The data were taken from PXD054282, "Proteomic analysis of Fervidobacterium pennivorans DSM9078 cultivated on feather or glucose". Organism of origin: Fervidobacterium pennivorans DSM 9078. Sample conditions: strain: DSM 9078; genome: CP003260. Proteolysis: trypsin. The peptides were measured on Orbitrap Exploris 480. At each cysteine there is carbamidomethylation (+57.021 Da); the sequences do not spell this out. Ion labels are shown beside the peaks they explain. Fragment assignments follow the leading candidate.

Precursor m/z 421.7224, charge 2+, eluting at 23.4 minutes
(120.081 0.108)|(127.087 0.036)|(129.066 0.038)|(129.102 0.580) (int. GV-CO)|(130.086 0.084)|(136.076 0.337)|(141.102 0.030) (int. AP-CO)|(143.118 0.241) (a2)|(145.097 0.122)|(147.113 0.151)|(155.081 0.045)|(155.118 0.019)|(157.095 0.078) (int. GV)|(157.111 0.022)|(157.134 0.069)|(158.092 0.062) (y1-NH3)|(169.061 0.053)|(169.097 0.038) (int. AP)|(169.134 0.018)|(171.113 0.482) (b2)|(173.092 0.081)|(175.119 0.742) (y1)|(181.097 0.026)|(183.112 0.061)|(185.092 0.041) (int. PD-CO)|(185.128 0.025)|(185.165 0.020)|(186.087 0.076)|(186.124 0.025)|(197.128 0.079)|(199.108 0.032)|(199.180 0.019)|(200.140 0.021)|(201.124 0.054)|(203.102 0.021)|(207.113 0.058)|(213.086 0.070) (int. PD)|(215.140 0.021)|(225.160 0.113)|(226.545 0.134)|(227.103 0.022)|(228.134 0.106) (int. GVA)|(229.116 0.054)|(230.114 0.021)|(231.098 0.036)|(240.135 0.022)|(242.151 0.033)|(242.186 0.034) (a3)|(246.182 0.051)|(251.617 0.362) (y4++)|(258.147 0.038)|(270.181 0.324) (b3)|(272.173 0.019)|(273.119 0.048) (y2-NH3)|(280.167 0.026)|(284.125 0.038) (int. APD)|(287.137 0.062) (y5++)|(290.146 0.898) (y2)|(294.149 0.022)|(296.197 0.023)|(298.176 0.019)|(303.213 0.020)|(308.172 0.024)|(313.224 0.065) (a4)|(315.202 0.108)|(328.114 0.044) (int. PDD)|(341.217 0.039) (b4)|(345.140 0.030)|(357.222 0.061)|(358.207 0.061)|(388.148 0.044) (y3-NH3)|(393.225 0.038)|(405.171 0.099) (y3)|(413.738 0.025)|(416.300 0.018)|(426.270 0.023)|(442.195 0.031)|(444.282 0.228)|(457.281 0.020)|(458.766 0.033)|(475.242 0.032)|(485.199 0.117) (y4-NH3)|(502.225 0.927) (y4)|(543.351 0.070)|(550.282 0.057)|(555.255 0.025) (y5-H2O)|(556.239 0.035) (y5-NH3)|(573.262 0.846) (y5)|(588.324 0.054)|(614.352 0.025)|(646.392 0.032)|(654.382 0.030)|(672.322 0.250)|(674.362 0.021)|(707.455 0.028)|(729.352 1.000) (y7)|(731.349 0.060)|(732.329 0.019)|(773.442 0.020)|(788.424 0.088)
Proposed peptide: LGVAPDDR
Reliability: 0.99
Calculated monoisotopic mass: 841.4294 Da
Error: +1.0 ppm
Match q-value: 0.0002
Protein match: PpiC domain-containing protein (Ferpe_0049, H9U9L8)
Position in protein: 94-101
Precursor neutral mass: 841.430 Da
Order not fixed by the main ion series: none